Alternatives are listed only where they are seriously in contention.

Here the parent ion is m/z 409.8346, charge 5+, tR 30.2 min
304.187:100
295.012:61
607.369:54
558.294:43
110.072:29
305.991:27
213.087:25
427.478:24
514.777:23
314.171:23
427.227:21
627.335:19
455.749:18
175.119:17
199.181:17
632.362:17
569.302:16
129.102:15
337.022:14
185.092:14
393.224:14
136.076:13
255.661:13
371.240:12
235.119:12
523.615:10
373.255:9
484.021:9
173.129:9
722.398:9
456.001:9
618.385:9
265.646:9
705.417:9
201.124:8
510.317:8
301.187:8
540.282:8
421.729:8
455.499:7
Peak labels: 110.072 [Imm-H]; 175.119 [y1]; 199.181 [a2]; 265.646 [y4++]; 314.171 [y5++]; 393.224 [y3]; 523.615 [y13+++]; 569.302 [y14+++]; 627.335 [y5]
Rank 1: LLLHQNRVAHVHPHAFR [good]
PTMs: none; Chemical formula: C93H145N33O20; Calculated monoisotopic mass: 2044.1344 Da; Matched intensity: 20%; Source protein: Reticulon-4 receptor (RTN4R, Q9BZR6); Residues: 207-223; Measured neutral mass: 2044.137 Da

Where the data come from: organism=Homo sapiens. Digestion: trypsin. Fragmentation was carried out by HCD.